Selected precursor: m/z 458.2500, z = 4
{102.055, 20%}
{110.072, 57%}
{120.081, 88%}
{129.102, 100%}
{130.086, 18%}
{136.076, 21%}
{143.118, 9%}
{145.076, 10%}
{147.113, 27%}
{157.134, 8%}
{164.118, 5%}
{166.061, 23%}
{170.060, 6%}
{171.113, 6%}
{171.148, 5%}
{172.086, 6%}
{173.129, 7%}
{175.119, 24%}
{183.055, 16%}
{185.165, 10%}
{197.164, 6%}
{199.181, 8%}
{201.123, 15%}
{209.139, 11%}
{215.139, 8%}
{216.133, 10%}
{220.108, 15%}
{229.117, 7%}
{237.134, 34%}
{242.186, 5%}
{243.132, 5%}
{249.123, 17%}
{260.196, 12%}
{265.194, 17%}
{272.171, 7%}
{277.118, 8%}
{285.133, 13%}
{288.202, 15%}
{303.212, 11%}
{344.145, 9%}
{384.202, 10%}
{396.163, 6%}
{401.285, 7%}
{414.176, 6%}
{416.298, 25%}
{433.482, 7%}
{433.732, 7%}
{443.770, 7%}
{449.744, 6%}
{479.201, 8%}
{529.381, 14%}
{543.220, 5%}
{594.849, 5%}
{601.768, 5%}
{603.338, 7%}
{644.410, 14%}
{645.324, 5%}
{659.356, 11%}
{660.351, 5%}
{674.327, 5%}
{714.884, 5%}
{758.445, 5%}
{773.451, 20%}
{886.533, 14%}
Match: VHFEESSKLEDLLRK
ID confidence: 99%
Modifications: none
Molecular formula: C81H132N22O26
Calculated monoisotopic mass: 1828.9683 Da
Backbone bonds with an ion: 11 of 14
Protein match: X-ray repair cross-complementing protein 6 (XRCC6, P12956)
Observed mass: 1828.971 Da
Order not fixed by the main ion series: S6-K8
Peaks accounted for:
y1	147.11
y2	303.21
y3	416.30
y4	529.38
y4^2	265.19
y5	644.41
y6	773.45
y7	886.53
y7^2	443.77
y10^2	594.85
y14^4	433.48
b2	237.13
b3	384.20
y1-H2O	129.10
y1-NH3	130.09
y12-H2O^2	714.88
a2	209.14
int DL-CO	201.12
int LE-CO	215.14
int SK	216.13
int DL	229.12
int KL	242.19
int LE	243.13
int FE-CO	249.12
int FE	277.12
int HF	285.13
int HFE	414.18
int HFEE	543.22
immonium E	102.06
immonium H	110.07
immonium F	120.08
y14^4 M+1	433.73

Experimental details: This sample is of Homo sapiens origin. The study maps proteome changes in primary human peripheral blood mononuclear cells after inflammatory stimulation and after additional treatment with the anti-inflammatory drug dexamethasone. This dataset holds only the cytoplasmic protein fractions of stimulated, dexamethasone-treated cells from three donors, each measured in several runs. The sample: material: peripheral blood mononuclear cells; treatment: inflammatory stimulation plus dexamethasone; extract: cytoplasmic proteins. Proteins were subjected to digestion with trypsin. The data were collected using HCD fragmentation.